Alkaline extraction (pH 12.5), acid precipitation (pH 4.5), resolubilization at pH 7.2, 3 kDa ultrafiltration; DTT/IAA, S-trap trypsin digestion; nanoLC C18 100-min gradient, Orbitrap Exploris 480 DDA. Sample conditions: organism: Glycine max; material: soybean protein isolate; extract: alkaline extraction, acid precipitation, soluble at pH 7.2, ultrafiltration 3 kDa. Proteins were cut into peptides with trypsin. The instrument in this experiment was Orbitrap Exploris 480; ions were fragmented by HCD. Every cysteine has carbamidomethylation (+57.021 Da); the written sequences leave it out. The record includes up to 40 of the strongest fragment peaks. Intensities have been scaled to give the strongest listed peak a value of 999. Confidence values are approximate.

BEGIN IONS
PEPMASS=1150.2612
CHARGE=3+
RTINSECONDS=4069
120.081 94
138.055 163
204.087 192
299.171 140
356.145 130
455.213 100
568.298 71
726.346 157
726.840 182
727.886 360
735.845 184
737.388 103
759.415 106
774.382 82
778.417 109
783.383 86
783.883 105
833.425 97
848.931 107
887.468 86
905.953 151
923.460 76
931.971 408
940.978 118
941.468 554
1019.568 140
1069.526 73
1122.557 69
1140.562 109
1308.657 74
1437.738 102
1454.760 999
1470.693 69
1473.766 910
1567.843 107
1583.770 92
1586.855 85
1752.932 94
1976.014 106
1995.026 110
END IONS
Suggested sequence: TN[+0.9840]DRPSIGNLAGAN[+0.9840]SLLNALPEEVIQHTFNLK, low, 50% or TNDRPSIGN[+0.9840]LAGAN[+0.9840]SLLNALPEEVIQHTFNLK, very low, 30%
The doubt is over which residue is modified.
Observed mass: 3447.762 Da
Ions assigned, taking the likeliest candidate: 759.415 (y6); 887.468 (y7 +Q); 1454.760 (y12); 727.886 (y12++); 1567.843 (y13 +L); 1752.932 (y15 +NA); 1069.526 (b10); 1140.562 (b11 +A); 1470.693 (b15); 735.845 (b15++); 1583.770 (b16 +L); 848.931 (b17++ +L); 905.953 (b18++ +N); 941.468 (b19++ +A); 1995.026 (b20 +L); 1437.738 (y12-NH3); 1122.557 (b11-H2O); 726.840 (b15-H2O++); 783.383 (b16-H2O++); 783.883 (b16-NH3++); 299.171 (int NLA); 356.145 (int PEE); 455.213 (int PEEV); 568.298 (int PEEVI); 120.081 (imm F)